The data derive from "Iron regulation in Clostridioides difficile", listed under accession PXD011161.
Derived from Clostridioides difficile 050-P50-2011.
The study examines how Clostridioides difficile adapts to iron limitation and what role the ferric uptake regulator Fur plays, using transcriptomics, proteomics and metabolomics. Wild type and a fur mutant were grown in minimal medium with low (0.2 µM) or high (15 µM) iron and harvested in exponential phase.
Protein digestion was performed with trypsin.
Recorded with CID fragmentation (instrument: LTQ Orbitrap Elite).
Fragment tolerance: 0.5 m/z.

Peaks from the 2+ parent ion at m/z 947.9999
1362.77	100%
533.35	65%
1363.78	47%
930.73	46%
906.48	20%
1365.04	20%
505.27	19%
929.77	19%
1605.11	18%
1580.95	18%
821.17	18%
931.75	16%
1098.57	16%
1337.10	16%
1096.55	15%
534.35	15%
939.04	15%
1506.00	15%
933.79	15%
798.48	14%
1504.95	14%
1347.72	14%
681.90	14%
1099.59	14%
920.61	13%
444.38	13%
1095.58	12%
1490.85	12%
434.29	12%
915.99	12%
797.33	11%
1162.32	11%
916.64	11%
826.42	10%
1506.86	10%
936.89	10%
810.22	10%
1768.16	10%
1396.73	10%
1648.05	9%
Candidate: KYVAAPAVGQLTFDATDK
P(correct): 90%
Modified residues: none; Precursor mass error: +0.9 ppm; Intensity explained: 50%; Backbone bonds with an ion: 5 of 17; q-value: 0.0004
Marked peaks:
434.29: y(4)
797.33: y(7)
1095.58: y(10)
1362.77: y(13)
681.90: y(13)(2+)
1504.95: y(15)
533.35: b(5)
1098.57: b(11)
444.38: b(4)-18
505.27: a(5)
939.04: precursor-18(2+)
534.35: b(5) 13C
1099.59: b(11) 13C
1363.78: y(13) 13C
1506.00: y(15) 13C